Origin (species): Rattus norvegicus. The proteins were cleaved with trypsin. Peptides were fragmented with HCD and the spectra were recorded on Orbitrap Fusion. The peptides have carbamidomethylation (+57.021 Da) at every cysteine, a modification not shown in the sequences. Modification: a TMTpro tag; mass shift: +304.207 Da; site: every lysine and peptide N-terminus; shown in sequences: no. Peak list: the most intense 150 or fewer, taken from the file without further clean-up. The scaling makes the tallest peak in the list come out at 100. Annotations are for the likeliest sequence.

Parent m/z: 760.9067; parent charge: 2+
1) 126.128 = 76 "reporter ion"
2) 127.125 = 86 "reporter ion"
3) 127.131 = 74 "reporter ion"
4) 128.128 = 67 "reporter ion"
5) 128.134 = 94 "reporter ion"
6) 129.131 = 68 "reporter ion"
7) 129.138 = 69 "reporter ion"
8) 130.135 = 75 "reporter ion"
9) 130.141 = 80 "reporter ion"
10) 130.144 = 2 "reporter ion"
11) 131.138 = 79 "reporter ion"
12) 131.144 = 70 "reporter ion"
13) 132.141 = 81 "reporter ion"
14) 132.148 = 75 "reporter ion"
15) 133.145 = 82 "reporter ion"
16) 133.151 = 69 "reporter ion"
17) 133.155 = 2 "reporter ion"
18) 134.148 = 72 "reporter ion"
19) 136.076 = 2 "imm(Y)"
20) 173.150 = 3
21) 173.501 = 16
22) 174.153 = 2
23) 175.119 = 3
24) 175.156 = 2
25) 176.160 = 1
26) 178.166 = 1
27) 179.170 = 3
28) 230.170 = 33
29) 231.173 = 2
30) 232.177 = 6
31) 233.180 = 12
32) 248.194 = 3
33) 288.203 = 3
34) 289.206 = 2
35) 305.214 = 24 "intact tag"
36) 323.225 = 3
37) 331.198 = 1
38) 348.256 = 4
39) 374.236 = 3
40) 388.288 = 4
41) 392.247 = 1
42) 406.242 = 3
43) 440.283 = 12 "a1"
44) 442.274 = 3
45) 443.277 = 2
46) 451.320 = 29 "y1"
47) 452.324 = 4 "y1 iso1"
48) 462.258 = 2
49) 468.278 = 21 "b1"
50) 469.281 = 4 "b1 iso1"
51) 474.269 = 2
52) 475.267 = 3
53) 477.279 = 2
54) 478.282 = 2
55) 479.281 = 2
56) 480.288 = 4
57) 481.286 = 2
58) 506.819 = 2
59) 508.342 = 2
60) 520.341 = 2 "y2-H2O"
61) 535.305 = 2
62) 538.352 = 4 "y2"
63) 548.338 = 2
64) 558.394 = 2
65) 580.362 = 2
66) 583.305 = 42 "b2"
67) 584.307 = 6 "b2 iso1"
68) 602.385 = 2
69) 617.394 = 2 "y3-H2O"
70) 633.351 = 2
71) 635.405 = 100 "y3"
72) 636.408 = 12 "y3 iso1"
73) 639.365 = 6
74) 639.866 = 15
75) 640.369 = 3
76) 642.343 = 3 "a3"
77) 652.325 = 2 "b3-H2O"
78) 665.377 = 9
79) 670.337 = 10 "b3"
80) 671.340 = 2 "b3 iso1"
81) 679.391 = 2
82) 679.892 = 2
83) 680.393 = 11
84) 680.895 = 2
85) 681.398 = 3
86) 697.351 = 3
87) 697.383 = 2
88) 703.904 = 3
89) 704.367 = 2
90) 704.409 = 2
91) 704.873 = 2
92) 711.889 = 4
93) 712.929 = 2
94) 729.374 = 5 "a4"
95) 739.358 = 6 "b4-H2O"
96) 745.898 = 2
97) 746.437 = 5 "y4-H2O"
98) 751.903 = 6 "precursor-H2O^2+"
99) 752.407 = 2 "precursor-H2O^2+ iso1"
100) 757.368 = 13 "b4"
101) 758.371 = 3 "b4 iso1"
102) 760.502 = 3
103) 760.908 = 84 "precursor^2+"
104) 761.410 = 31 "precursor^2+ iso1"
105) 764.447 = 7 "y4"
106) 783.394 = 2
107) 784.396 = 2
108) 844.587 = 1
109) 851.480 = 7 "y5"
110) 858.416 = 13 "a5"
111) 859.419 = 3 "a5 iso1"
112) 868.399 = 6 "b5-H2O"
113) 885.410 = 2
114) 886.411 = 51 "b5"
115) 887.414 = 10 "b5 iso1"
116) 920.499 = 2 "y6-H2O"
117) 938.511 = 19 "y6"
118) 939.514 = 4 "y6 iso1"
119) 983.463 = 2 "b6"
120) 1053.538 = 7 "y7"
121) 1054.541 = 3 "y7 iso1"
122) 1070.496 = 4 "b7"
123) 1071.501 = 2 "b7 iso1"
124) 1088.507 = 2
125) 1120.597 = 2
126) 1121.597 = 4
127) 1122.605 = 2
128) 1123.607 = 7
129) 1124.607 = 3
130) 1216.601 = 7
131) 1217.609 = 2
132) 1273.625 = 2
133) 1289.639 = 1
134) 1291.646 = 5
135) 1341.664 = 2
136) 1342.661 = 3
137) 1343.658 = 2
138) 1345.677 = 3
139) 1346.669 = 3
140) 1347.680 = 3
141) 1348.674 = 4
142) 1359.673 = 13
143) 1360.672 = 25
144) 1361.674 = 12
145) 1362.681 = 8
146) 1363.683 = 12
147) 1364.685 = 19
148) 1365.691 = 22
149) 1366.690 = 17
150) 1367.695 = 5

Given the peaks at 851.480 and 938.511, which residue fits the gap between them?
A difference of 87.031 is observed; it matches serine (S), residue mass 87.032.

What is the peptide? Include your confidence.
1) YDSSEPSK	0.99

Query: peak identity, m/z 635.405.
Ion y3 is the peak at m/z 635.405: the last 3 residues (PSK), charge 1+.

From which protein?
Sacsin (Sacs, D4A1D3), residues 4153 to 4160.

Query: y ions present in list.
y1, y2, y3, y4, y5, y6 and y7.